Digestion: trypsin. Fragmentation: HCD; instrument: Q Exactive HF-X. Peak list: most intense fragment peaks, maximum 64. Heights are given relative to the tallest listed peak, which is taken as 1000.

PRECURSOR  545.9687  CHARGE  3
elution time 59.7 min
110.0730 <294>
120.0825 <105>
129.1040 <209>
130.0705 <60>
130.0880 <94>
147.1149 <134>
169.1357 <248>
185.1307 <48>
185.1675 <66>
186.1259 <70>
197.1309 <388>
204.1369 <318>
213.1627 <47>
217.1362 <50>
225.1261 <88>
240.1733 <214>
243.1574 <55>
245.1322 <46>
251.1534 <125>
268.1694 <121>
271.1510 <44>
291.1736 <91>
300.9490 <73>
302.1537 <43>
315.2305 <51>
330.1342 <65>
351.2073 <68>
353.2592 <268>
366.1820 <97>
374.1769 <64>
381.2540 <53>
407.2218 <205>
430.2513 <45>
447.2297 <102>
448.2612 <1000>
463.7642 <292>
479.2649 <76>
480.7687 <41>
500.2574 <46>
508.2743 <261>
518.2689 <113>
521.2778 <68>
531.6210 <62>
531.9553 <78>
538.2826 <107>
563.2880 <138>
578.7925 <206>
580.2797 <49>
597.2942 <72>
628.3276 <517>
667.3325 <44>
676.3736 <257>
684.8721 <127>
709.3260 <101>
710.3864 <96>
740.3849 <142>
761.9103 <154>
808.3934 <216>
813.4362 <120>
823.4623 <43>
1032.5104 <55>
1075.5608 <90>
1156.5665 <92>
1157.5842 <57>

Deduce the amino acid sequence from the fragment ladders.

The precursor ion at m/z 545.9687 carries charge 3+, so its neutral mass is 1634.884 Da.

y series, reading in from the C-terminus, initial value water plus a proton (19.018):
y1 147.1149: +128.0971 = K
y2 204.1369: +57.0220 = G
y3 351.2073: +147.0704 = F
y4 448.2612: +97.0539 = P
y5 563.2880: +115.0268 = D
y6 676.3736: +113.0856 = L/I
y7 813.4362: +137.0626 = H
The gap from the last y ion to the whole peptide (MH+) is 822.46, which corresponds to residues left unassigned

Take a proton (1.007) as the start and read the b series from the N-terminus:
b2 185.1307: +184.1234 = possibly A + L/I
b3 268.1694: +83.0387 = T(-18.01)
b4 381.2540: +113.0846 = L/I
b 710.3864: +329.1324 = residues left unassigned
b 823.4623: +113.0759 = L/I

That gives [184.1234 Da]T(-18.01)L[329.1324 Da]LHLDPFGK; these steps do not settle the rest. Mass does not tell L from I, so L stands for either.

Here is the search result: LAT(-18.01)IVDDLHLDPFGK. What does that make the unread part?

- LA: calculated 184.121, observed 184.1234
- VDD: calculated 329.122, observed 329.1324
Total: 1634.867 Da calculated, 1634.884 Da from the precursor.

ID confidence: 0.90
Peak labels:
* 448.2612 = y4
* 628.3276 = y11++
* 197.1309 = internal T(-18.01)I
* 204.1369 = y2
* 110.0730 = immonium H
* 463.7642 = y8++
* 353.2592 = a4
* 508.2743 = y14+++
* 676.3736 = y6
* 169.1357 = internal T(-18.01)I-CO
* 240.1733 = a3
* 129.1040 = y1-H2O
* 578.7925 = y10++
* 407.2218 = y7++
* 761.9103 = y14++
* 563.2880 = y5
* 147.1149 = y1
* 684.8721 = y12++
* 251.1534 = internal LH
* 268.1694 = b3
* 813.4362 = y7
* 120.0825 = immonium F
* 366.1820 = internal DLH
* 710.3864 = b7
* 130.0880 = y1-NH3
* 479.2649 = internal DLHL
* 186.1259 = y2-H2O
* 521.2778 = y9++
* 351.2073 = y3
* 185.1675 = internal IV-CO
* 330.1342 = internal VDD
* 381.2540 = b4
* 217.1362 = internal PF-CO
* 185.1307 = b2
* 213.1627 = internal IV
* 245.1322 = internal PF
* 430.2513 = y4-H2O
* 302.1537 = internal PFG
* 823.4623 = b8
* 480.7687 = b9++